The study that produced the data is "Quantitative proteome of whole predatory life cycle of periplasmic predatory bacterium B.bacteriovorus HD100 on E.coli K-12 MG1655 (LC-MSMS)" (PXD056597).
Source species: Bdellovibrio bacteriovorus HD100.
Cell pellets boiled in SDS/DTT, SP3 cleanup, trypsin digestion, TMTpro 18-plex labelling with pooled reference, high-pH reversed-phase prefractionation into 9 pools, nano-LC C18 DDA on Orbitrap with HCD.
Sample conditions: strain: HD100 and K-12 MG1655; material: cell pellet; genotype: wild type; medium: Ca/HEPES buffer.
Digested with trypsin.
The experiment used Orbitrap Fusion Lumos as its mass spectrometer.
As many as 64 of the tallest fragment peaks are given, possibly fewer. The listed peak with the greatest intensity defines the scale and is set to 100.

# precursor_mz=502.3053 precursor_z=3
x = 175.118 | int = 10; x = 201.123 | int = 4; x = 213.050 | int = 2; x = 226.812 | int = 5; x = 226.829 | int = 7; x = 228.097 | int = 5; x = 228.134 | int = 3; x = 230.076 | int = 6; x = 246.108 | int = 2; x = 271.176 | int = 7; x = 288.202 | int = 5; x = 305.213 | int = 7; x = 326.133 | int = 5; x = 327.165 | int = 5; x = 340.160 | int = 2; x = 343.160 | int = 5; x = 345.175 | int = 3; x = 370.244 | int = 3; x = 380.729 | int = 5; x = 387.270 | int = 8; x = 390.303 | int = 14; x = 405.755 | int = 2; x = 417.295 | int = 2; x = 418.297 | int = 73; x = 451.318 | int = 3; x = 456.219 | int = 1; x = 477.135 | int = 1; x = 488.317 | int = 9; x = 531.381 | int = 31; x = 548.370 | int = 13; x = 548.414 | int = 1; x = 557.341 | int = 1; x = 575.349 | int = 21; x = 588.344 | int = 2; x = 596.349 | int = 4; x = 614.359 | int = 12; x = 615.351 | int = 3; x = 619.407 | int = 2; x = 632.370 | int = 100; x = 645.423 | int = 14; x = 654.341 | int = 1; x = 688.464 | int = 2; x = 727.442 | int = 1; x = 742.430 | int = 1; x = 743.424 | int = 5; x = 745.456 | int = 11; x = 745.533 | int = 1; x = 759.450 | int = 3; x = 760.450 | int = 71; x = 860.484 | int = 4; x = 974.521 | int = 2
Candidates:
* [+304.2071]-IINDLGSTVLR, near certain
Mass error: -0.3 ppm
Matched intensity: 86%
Cleavages seen: 10 of 10
From protein: PLD phosphodiesterase domain-containing protein (Bd3603, Q6MHE6)
Residues: 666-676
Annotation: 175.118 is y1+; 201.123 is int. TV; 228.097 is int. GST-H2O; 228.134 is int. IN; 230.076 is int. ND; 246.108 is int. GST; 271.176 is y2-NH3+; 288.202 is y2+; 305.213 is intact tag; 343.160 is int. IND; 345.175 is int. GSTV; 370.244 is y3-NH3+; 387.270 is y3+; 390.303 is a1+; 418.297 is b1+; 488.317 is y4+; 531.381 is b2+; 557.341 is y5-H2O+; 575.349 is y5+; 614.359 is y6-H2O+; 632.370 is y6+; 645.423 is b3+; 727.442 is y7-H2O+; 743.424 is b4-NH3+; 745.456 is y7+; 760.450 is b4+; 860.484 is y8+; 974.521 is y9+